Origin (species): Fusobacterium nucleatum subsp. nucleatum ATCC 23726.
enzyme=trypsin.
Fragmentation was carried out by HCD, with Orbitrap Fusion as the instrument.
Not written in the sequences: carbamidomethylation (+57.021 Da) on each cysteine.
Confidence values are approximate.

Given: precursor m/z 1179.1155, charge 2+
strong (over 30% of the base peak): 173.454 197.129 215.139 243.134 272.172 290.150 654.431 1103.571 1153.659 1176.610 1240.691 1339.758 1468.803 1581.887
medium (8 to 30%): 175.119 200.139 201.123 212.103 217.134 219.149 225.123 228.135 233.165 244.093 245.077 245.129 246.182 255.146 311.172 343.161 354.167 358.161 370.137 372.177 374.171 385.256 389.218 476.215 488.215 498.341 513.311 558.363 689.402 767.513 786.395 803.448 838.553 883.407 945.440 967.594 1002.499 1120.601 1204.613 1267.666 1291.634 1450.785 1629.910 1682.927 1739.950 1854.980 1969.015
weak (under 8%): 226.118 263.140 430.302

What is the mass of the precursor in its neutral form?
A neutral mass of 2356.216 Da follows from (m/z − 1.00728) × 2.

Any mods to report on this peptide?
No, nothing to report.

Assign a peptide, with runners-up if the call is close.
AAFVNDGTIEVSGEEAIGVILPR - 90%

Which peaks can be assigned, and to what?
175.119: y1, 197.129: TI-H2O internal, 215.139: TI internal, 225.123: IE-H2O internal, 243.134: IE internal, 255.146: y2-NH3, 272.172: y2, 290.150: b3, 385.256: y3, 389.218: b4, 476.215: FVND internal, 498.341: y4, 654.431: y6, 767.513: y7, 838.553: y8, 967.594: y9, 1153.659: y11, 1240.691: y12, 1339.758: y13, 1450.785: y14-H2O, 1468.803: y14, 1581.887: y15, 1682.927: y16, 1739.950: y17, 1854.980: y18, 1969.015: y19

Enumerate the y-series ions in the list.
y1, y2, y3, y4, y6, y7, y8, y9, y11, y12, y13, y14, y15, y16, y17, y18 and y19.

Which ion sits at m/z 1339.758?
At m/z 1339.758: y13, corresponding to the last 13 residues (VSGEEAIGVILPR), charge 1+.

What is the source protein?
Outer membrane autotransporter barrel domain protein (HMPREF0397_1639, D5REK4), residues 534 to 556.

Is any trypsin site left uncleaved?
Zero.